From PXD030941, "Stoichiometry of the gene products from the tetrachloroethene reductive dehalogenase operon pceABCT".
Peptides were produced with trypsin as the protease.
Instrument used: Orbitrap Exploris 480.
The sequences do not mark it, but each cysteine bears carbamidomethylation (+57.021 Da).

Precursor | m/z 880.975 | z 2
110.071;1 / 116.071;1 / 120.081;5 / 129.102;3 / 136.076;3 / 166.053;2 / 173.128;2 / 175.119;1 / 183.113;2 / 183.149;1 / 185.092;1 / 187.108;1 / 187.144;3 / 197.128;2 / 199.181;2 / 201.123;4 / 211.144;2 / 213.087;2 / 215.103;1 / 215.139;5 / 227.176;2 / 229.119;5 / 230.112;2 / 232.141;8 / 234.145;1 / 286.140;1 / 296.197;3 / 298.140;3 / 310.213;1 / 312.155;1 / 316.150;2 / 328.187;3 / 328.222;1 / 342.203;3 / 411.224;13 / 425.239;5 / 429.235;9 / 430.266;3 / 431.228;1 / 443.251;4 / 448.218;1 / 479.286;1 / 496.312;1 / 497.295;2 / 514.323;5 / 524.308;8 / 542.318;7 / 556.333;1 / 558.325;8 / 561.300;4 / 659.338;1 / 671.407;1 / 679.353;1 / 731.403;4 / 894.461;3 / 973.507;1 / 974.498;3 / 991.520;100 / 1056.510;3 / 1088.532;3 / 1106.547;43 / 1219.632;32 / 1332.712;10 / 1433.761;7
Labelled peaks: Y immonium at 136.08 | y1 at 175.12 | internal-DP-CO at 185.09 | internal-DV-CO at 187.11 | internal-TL-CO at 187.14 | internal-TL-H2O at 197.13 | internal-LI-CO at 199.18 | a2 at 201.12 | internal-DP at 213.09 | internal-DV at 215.10 | internal-TL at 215.14 | internal-LI at 227.18 | b2 at 229.12 | y2 at 232.14 | internal-DVT-H2O at 298.14 | internal-TLI-H2O at 310.21 | internal-DVT at 316.15 | b3 at 328.19 | internal-TLI at 328.22 | internal-LID at 342.20 | b4-H2O at 411.22 | b4 at 429.24 | internal-PYGI at 431.23 | internal-TLID at 443.25 | y4 at 448.22 | a5 at 514.32 | b5-H2O at 524.31 | b5 at 542.32 | y5 at 561.30 | y7 at 731.40 | y8 at 894.46 | y9-H2O at 973.51 | y9-NH3 at 974.50 | y9 at 991.52 | y10-H2O at 1088.53 | y10 at 1106.55 | y11 at 1219.63 | y12 at 1332.71 | y13 at 1433.76
First choice: LDVTLIDPYGIITDGR (0.99)
Modified residues: none; Molecular formula: C79H129N19O26; Theoretical neutral mass: 1759.9356 Da; Cleavages seen: 12 of 15; Precursor neutral mass: 1759.935 Da